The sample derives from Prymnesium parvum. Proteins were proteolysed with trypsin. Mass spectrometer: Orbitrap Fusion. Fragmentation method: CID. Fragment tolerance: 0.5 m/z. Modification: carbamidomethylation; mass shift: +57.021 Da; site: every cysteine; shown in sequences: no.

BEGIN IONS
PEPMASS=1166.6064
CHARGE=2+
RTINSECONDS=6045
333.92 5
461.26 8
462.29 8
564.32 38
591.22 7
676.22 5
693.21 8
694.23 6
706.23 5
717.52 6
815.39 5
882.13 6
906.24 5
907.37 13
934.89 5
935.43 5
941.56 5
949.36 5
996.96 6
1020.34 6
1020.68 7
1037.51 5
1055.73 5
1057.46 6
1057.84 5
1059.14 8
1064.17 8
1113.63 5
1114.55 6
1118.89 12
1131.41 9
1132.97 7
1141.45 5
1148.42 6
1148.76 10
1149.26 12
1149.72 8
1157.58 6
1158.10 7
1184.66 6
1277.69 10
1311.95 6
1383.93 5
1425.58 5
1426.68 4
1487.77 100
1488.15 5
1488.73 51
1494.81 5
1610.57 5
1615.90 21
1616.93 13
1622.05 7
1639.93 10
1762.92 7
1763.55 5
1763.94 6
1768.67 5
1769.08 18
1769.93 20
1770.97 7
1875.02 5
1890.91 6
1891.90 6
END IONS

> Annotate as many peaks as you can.
564.32 -> y4, 693.21 -> y5 +E, 907.37 -> y7 +TL, 1020.68 -> y8 +L, 1148.76 -> y9 +Q, 1277.69 -> y10 +E, 1487.77 -> y12 +PL, 1615.90 -> y13 +K, 1762.92 -> y14 +F, 882.13 -> y14++, 1890.91 -> y15 +Q, 717.52 -> b6, 1055.73 -> b9 +KPL, 1184.66 -> b10 +E, 1639.93 -> b14, 1769.08 -> b15 +E, 676.22 -> y5-NH3, 1622.05 -> b14-H2O, 1157.58 -> p-H2O++, 1616.93 -> y13 13C, 1769.93 -> b15 13C, 1891.90 -> y15 13C

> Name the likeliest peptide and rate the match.
LQAEQFKPLEQLTLEPYER
Confidence: 99%
Other candidates: none

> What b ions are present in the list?
b6, b9, b10, b14 and b15.

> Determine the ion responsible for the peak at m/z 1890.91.
The ion y15 accounts for m/z 1890.91: the last 15 residues (QFKPLEQLTLEPYER), charge 1+.

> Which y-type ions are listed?
y4, y5, y7, y8, y9, y10, y12, y13, y14 and y15.